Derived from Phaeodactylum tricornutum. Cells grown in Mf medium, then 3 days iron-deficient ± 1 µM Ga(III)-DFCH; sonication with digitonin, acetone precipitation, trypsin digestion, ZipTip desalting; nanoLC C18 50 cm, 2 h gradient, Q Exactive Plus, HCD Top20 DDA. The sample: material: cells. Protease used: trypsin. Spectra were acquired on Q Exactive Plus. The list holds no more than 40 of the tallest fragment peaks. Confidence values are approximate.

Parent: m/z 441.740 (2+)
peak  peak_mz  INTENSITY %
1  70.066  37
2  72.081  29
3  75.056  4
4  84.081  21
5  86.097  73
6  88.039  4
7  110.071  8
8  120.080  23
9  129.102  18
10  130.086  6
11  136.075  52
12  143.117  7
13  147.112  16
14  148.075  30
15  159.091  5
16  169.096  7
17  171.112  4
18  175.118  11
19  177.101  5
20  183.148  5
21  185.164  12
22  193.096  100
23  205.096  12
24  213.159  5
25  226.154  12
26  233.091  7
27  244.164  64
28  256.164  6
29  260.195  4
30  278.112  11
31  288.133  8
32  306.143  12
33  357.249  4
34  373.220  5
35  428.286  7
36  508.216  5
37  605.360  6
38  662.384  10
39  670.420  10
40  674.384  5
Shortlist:
#1 [Carbamidomethyl]-YGFTLPK (highly likely)
Mods: carbamidomethylation on the N-terminus | Formula: C43H63N9O11 | Explained intensity: 74% | Measured neutral mass: 881.465 Da
Peak identities: 70.066 is Imm-P, 84.081 is Imm-K-NH3, 86.097 is Imm-L/I, 120.080 is Imm-F, 129.102 is y1-H2O, 130.086 is y1-NH3, 136.075 is Imm-Y, 147.112 is y1, 177.101 is internal GF-CO, 193.096 is a1, 205.096 is internal GF, 226.154 is y2-H2O, 244.164 is y2, 278.112 is b2, 288.133 is internal GFT-H2O, 306.143 is internal GFT, 357.249 is y3, 508.216 is b4-H2O, 605.360 is y5, 662.384 is y6